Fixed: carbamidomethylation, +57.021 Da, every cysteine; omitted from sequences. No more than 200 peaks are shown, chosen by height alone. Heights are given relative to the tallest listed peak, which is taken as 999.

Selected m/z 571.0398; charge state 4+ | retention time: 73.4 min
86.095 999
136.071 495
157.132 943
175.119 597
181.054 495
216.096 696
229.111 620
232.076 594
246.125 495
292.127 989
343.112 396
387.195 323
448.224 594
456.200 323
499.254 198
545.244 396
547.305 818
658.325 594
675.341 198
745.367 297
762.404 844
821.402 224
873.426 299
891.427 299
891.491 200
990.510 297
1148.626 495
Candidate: AIECAIYQAISAVESQVCLR
Reliability: confident
Also possible: -
Modified residues: only the fixed ones | Elemental formula: C97H161N27O32S2 | Calculated mass: 2280.1242 Da | Backbone bonds with an ion: 10 of 19 | Source protein: Phosphate acyltransferase (plsX, O24993) | Residues: 298-317 | Neutral mass: 2280.130 Da | Order taken from the database: A1-A5, Q8-A12, C18-L19
Peak assignments: 175.119 y1 | 448.224 y3 | 547.305 y4 | 675.341 y5 | 762.404 y6 | 891.427 y7 | 990.510 y8 | 545.244 b5 | 658.325 b6 | 821.402 b7 | 745.367 y6-NH3 | 873.426 y7-H2O | 456.200 b4-H2O | 157.132 a2 | 216.096 SQ internal | 232.076 CA internal | 292.127 YQ internal | 387.195 SAVE internal | 86.095 imm(L/I)

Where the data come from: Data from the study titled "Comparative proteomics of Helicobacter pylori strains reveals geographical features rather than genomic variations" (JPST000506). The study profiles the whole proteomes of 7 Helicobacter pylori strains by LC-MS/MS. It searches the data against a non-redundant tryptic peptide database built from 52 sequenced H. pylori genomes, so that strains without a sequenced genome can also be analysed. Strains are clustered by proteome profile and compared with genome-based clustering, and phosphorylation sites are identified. Conditions of this sample: organism: Helicobacter pylori. Protein digestion was performed with trypsin.